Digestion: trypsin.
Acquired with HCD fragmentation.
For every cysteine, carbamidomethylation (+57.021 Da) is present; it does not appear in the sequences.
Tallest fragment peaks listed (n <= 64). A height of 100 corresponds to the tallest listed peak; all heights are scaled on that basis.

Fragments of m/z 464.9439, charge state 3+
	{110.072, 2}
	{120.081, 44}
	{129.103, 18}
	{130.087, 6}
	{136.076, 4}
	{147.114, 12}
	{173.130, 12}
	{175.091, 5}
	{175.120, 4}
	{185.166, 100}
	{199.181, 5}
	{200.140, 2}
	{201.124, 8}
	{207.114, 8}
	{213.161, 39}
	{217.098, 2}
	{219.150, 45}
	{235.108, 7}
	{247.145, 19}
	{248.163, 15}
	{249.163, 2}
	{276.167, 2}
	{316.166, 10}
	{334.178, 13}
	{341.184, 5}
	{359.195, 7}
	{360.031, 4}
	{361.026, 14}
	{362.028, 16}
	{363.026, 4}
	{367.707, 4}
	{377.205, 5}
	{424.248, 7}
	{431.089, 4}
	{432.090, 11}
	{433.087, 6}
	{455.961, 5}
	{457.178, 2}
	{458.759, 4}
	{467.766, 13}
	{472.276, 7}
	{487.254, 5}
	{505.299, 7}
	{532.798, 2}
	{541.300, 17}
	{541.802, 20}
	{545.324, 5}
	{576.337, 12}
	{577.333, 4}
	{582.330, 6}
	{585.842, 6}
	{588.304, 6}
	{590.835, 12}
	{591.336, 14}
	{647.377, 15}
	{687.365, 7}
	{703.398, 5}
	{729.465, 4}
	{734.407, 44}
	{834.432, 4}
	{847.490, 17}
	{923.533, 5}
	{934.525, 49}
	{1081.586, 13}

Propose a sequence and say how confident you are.
VIVFSLSAAKETK [confident]

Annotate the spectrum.
120.081 imm F
129.103 y1-H2O
130.087 y1-NH3
147.114 y1
173.130 internal SL-CO
185.166 a2
200.140 internal AK
201.124 internal SL
207.114 internal FS-CO
213.161 b2
217.098 internal FS-H2O
219.150 internal VF-CO
235.108 internal FS
247.145 internal VF
248.163 y2
316.166 internal VFS-H2O
334.178 internal VFS
359.195 y3-H2O
367.707 y7(2+)
377.205 y3
424.248 y8(2+)
458.759 y9-H2O(2+)
467.766 y9(2+)
505.299 y4
541.300 y10(2+)
541.802 y10(2+) 13C
576.337 y5
590.835 y11(2+)
591.336 y11(2+) 13C
647.377 y6
734.407 y7
847.490 y8
934.525 y9
1081.586 y10

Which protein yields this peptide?
KICSTOR complex protein kaptin (KPTN, Q9Y664), residues 253 to 265.

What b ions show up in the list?
b2.